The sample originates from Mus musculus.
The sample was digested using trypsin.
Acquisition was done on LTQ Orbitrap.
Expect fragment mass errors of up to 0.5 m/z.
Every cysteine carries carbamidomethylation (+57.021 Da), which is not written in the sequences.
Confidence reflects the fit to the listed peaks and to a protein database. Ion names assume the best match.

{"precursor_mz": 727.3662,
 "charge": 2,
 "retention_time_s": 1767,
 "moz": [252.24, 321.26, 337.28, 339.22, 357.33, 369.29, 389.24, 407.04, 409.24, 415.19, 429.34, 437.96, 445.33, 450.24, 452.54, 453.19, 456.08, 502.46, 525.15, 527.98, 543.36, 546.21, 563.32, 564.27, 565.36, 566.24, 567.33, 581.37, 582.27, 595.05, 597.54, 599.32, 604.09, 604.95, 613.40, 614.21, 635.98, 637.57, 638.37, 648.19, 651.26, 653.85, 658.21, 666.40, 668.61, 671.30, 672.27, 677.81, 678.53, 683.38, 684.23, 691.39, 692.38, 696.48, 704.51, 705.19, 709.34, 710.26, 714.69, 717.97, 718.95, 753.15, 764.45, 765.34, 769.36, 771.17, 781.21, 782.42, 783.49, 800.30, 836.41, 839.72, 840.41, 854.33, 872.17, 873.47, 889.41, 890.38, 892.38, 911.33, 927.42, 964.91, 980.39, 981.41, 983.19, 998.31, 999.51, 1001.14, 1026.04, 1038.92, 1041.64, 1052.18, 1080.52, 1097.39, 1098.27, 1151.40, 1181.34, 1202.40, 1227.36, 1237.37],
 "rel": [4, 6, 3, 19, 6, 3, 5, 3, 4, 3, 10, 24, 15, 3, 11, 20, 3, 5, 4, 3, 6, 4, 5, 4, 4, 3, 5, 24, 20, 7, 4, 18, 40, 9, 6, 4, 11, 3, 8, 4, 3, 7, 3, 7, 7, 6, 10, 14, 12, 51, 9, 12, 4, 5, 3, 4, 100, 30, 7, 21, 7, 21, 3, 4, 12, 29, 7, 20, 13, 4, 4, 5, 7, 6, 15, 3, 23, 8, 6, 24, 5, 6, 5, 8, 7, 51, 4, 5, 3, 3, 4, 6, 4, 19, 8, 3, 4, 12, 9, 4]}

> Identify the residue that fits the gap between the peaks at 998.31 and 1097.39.
The two peaks differ by 99.08; this matches valine (V), residue mass 99.07.

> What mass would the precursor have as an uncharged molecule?
M = (m/z − 1.00728) × 2 = 1452.718 Da.

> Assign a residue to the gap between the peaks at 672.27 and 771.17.
A gap of 98.90 fits valine (V), residue mass 99.07.

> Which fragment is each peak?
252.24	y2
339.22	y3
437.96	b4-H2O
453.19	y4
525.15	b5-H2O
672.27	b6
683.38	y6
684.23	y6 iso1
753.15	b7-H2O
765.34	y7-NH3
771.17	b7
782.42	y7
783.49	y7 iso1
854.33	b8-H2O
872.17	b8
911.33	y8
980.39	y9-H2O
981.41	y9-NH3
998.31	y9
1097.39	y10
1098.27	y10 iso1
1202.40	b11

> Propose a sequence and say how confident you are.
EVQVSEVTENSAR[Label:13C(6)]
Reliability: 99%

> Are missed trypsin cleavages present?
No missed cleavages.

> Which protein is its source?
Collagen alpha-3(VI) chain (Col6a3, E9PWQ3), residues 3110 to 3122.

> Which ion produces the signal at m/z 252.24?
The ion observed at m/z 252.24 is y2. It represents the last 2 residues (AR), charge 1+.